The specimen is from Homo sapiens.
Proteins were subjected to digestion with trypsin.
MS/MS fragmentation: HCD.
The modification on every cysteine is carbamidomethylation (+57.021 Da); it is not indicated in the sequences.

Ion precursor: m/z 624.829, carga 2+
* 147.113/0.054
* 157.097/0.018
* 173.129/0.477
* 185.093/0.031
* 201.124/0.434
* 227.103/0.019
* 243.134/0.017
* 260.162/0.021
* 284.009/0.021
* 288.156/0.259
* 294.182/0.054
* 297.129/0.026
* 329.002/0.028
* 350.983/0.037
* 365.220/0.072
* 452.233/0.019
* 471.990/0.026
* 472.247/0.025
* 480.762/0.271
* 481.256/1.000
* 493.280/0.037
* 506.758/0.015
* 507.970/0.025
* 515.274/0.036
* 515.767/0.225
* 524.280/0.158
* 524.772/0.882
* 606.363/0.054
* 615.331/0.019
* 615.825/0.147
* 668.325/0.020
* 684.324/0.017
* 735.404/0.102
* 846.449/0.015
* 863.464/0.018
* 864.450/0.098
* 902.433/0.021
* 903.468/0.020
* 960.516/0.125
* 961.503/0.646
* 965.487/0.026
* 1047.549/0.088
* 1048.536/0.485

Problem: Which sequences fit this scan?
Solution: SLSPQ[Deamidated]ELQAFK (prob. 0.99)

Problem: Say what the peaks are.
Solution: 147.113 is y1, 157.097 is internal SP-CO, 173.129 is a2, 185.093 is internal SP, 201.124 is b2, 227.103 is internal PQ[Deamidated], 243.134 is internal EL, 260.162 is a3, 288.156 is b3, 294.182 is y2, 365.220 is y3, 472.247 is y8-H2O^2, 481.256 is y8^2, 493.280 is y4, 515.767 is y9-H2O^2, 524.772 is y9^2, 606.363 is y5, 615.825 is p-H2O^2, 668.325 is internal PQ[Deamidated]ELQA, 735.404 is y6, 864.450 is y7, 961.503 is y8, 1048.536 is y9

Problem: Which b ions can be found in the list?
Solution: b2 and b3.

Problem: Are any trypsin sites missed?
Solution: None present.

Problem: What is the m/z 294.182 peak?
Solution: Ion: y2. m/z: 294.182. Corresponds to the last 2 residues (FK), charge 1+.

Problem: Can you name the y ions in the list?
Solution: y1, y2, y3, y4, y5, y6, y7, y8 and y9.